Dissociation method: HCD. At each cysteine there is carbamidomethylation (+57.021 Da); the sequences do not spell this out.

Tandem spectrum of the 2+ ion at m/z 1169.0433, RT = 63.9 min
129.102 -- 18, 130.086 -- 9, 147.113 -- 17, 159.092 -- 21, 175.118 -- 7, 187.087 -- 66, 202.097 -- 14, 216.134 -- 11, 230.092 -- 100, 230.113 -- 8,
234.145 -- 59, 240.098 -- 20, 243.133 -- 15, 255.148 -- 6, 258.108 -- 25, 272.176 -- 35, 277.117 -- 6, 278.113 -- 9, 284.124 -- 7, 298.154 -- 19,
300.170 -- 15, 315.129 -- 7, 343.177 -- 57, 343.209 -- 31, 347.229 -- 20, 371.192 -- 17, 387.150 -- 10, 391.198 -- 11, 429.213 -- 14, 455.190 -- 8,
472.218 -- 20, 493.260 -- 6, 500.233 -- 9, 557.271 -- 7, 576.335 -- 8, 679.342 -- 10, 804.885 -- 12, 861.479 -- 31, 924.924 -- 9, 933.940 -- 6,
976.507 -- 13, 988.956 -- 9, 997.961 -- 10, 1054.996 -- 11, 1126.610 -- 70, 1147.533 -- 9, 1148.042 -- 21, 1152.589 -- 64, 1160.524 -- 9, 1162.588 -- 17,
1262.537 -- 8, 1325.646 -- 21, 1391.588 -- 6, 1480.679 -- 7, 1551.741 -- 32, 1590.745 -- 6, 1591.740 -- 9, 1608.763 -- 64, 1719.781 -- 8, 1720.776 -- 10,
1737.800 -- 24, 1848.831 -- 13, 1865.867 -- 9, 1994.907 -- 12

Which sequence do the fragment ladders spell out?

Precursor m/z 1169.0433, charge 2+, neutral mass 2336.072 Da.

In the y series, reading runs from the C-terminus and begins at water plus a proton (19.018):
y1 147.113: +128.095 = K
y2 234.145: +87.032 = S
y3 347.229: +113.084 = L/I
y5 576.335: +229.106 = possibly Q + T (order not shown)
y7 861.479: +285.144 = possibly E + R, or V + W (order not shown)
y8 976.507: +115.028 = D
y9 1162.588: +186.081 = W
y10 1325.646: +163.058 = Y
y12 1551.741: +226.095 = possibly E + P (order not shown)
y13 1608.763: +57.022 = G
y14 1737.800: +129.037 = E
y15 1865.867: +128.067 = Q
y16 1994.907: +129.040 = E
Subtracting the last y ion from MH+: 342.17 = possibly R + W (order not shown)

The b-ion series, read from the N-terminus, with a start of 1.007 (one proton):
b? 230.092: +229.085 = possibly D + N (order not shown)
b? 343.177: +113.085 = L/I
b? 472.218: +129.041 = E

The steps fix (229.085 Da)LEQEG(226.095 Da)YWD(285.144 Da)(229.106 Da)LSK, where a mass stands for residues that they leave open. Mass does not tell L from I, so L stands for either.

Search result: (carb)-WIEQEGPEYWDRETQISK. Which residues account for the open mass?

229.085: (carb)-W, 229.085 by calculation
226.095: PE, 226.095 by calculation
285.144: RE, 285.144 by calculation
229.106: TQ, 229.106 by calculation
Whole peptide: calculated 2336.071 Da, measured 2336.072.

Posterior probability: 0.99
Marked peaks: 129.102 [y(1)-H2O]; 130.086 [y(1)-NH3]; 147.113 [y(1)]; 159.092 [immonium W]; 202.097 [a(1)]; 216.134 [y(2)-H2O]; 230.092 [b(1)]; 230.113 [int. TQ]; 234.145 [y(2)]; 240.098 [int. EQ-H2O]; 243.133 [int. IE]; 258.108 [int. EQ]; 284.124 [int. EGP]; 315.129 [int. QEG]; 343.177 [b(2)]; 347.229 [y(3)]; 371.192 [int. IEQ]; 387.150 [int. EQE]; 472.218 [b(3)]; 500.233 [int. IEQE]; 576.335 [y(5)]; 804.885 [y(13) 2+]; 861.479 [y(7)]; 924.924 [y(15)-NH3 2+]; 976.507 [y(8)]; 988.956 [y(16)-H2O 2+]; 997.961 [y(16) 2+]; 1160.524 [p-NH3 2+]; 1162.588 [y(9)]; 1325.646 [y(10)]; 1551.741 [y(12)]; 1590.745 [y(13)-H2O]; 1591.740 [y(13)-NH3]; 1608.763 [y(13)]; 1719.781 [y(14)-H2O]; 1720.776 [y(14)-NH3]; 1737.800 [y(14)]; 1848.831 [y(15)-NH3]; 1865.867 [y(15)]; 1994.907 [y(16)]